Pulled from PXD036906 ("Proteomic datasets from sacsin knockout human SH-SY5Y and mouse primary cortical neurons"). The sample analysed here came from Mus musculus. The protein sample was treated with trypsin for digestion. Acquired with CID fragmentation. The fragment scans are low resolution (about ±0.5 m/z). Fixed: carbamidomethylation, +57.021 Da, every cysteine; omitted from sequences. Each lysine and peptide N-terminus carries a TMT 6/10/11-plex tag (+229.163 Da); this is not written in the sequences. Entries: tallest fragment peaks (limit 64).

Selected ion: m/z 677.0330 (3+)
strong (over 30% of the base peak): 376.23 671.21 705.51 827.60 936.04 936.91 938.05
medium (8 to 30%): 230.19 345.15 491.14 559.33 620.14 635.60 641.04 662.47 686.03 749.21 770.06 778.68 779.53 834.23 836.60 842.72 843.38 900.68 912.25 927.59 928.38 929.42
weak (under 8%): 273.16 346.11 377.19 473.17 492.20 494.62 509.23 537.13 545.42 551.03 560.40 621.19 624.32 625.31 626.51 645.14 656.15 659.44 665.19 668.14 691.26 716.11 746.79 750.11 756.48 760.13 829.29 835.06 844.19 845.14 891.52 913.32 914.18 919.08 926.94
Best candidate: DQWTKYEEDK
ID confidence: near certain
Chemical formula: C83[13C]12H144N17[15N]3O28; Intensity explained: 47%; Protein match: Cytochrome b-c1 complex subunit 7 (Uqcrb, Q9D855); Neutral mass: 2028.077 Da; Order not fixed by the main ion series: none
Peak identities: b1 at 345.15, y1 at 376.23, y1 13C at 377.19, y2 at 491.14, y2 13C at 492.20, b5^2 at 559.33, y3 at 620.14, y3 13C at 621.19, y6^2 at 635.60, b6^2 at 641.04, b3 at 659.44, parent-18^3 at 671.21, y7^2 at 686.03, b7^2 at 705.51, y4 at 749.21, y4 13C at 750.11, b8^2 or y8-18^2 at 770.06, y8^2 at 778.68, b9^2 at 827.60, y9^2 at 842.72, y5 at 912.25, y5 13C at 913.32